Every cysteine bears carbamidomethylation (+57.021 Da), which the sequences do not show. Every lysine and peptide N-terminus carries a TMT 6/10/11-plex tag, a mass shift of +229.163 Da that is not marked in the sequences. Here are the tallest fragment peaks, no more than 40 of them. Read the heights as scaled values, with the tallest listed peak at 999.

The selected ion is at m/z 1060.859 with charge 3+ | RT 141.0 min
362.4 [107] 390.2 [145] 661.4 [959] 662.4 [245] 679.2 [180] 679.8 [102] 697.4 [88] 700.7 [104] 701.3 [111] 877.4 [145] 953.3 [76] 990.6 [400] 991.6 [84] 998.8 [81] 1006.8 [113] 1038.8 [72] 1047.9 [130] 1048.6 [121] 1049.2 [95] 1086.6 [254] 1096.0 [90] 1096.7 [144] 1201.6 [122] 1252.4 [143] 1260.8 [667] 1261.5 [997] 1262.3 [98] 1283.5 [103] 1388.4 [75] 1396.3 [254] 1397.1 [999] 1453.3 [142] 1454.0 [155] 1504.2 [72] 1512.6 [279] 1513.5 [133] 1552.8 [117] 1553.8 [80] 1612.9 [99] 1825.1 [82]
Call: CPENFIPLQAIVPDRDYFDAGQETR
How sure: secure
Share of listed intensity explained: 45%
Source protein: 4Fe-4S dicluster domain-containing protein (PAPYR_4505, A0ABQ8UKW8)
Position in protein: 147-171
Species: Paratrimastix pyriformis
Residues the ladder does not order: P2-E3, N4-F5, P7-A10, I11-R15, Y17-D19, A20-E23
Peak annotations:
362.4 [107](unknown) 390.2 [145](b1) 661.4 [959](y6) 662.4 [245](y6 13C) 679.2 [180](unknown) 679.8 [102](unknown) 697.4 [88](unknown) 700.7 [104](b10 2+) 701.3 [111](unknown) 877.4 [145](b5) 953.3 [76](unknown) 990.6 [400](b6 or b15 2+) 991.6 [84](unknown) 998.8 [81](unknown) 1006.8 [113](unknown) 1038.8 [72](unknown) 1047.9 [130](y18 2+ or b16 2+) 1048.6 [121](unknown) 1049.2 [95](unknown) 1086.6 [254](y9) 1096.0 [90](y19 2+) 1096.7 [144](unknown) 1201.6 [122](y10) 1252.4 [143](unknown) 1260.8 [667](b19 2+) 1261.5 [997](unknown) 1262.3 [98](unknown) 1283.5 [103](y22 2+) 1388.4 [75](unknown) 1396.3 [254](y24 2+) 1397.1 [999](unknown) 1453.3 [142](b23 2+) 1454.0 [155](unknown) 1504.2 [72](b24 2+) 1512.6 [279](unknown) 1513.5 [133](unknown) 1552.8 [117](unknown) 1553.8 [80](unknown) 1612.9 [99](unknown) 1825.1 [82](unknown)

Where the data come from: The sample analysed here came from Paratrimastix pyriformis. Proteins were cut into peptides with trypsin. MS2 spectra: CID, acquired on Orbitrap Fusion. Expect fragment mass errors of up to 0.5 m/z.